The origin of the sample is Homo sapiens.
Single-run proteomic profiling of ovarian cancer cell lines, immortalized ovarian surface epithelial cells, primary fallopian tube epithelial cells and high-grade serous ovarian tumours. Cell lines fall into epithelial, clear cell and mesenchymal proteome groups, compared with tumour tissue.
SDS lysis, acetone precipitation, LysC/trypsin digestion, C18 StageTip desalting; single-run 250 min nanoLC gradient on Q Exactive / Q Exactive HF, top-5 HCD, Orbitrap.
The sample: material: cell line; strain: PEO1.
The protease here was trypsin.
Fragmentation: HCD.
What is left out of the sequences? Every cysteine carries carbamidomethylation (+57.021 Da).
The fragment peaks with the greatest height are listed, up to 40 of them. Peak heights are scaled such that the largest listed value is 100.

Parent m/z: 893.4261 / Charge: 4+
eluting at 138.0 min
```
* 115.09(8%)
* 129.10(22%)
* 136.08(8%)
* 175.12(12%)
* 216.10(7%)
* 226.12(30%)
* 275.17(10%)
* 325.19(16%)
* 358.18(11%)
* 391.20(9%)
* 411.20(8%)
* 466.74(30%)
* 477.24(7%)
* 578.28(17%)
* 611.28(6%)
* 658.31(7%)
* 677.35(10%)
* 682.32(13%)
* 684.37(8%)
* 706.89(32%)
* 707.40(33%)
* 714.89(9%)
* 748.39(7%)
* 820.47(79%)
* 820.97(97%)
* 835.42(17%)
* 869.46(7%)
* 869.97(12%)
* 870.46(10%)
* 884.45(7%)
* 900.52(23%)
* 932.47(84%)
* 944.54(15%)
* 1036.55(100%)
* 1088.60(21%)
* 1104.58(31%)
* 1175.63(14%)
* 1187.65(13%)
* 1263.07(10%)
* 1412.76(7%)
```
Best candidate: AANTATEEKLVCSGENDNHGQIANLPSAVTSDQK picked at isotope +1, fairly high
Matched intensity: 29%; Backbone bonds with an ion: 8 of 33; Stretches of unproven order: A1-T4, A5-N24, T30-D32, Q33-K34
Peak assignments:
```
* 115.09(8%) [a(2)]
* 129.10(22%) [y(1)-H2O]
* 136.08(8%) [unknown]
* 175.12(12%) [unknown]
* 216.10(7%) [unknown]
* 226.12(30%) [unknown]
* 275.17(10%) [y(2)]
* 325.19(16%) [NLP internal]
* 358.18(11%) [b(4)]
* 391.20(9%) [unknown]
* 411.20(8%) [b(5)-H2O]
* 466.74(30%) [y(9)++]
* 477.24(7%) [unknown]
* 578.28(17%) [y(5)]
* 611.28(6%) [unknown]
* 658.31(7%) [unknown]
* 677.35(10%) [y(6)]
* 682.32(13%) [unknown]
* 684.37(8%) [unknown]
* 706.89(32%) [unknown]
* 707.40(33%) [unknown]
* 714.89(9%) [unknown]
* 748.39(7%) [y(7)]
* 820.47(79%) [unknown]
* 820.97(97%) [unknown]
* 835.42(17%) [y(8)]
* 869.46(7%) [unknown]
* 869.97(12%) [unknown]
* 870.46(10%) [unknown]
* 884.45(7%) [unknown]
* 900.52(23%) [unknown]
* 932.47(84%) [y(9)]
* 944.54(15%) [unknown]
* 1036.55(100%) [unknown]
* 1088.60(21%) [unknown]
* 1104.58(31%) [unknown]
* 1175.63(14%) [unknown]
* 1187.65(13%) [unknown]
* 1263.07(10%) [b(24)++]
* 1412.76(7%) [unknown]
```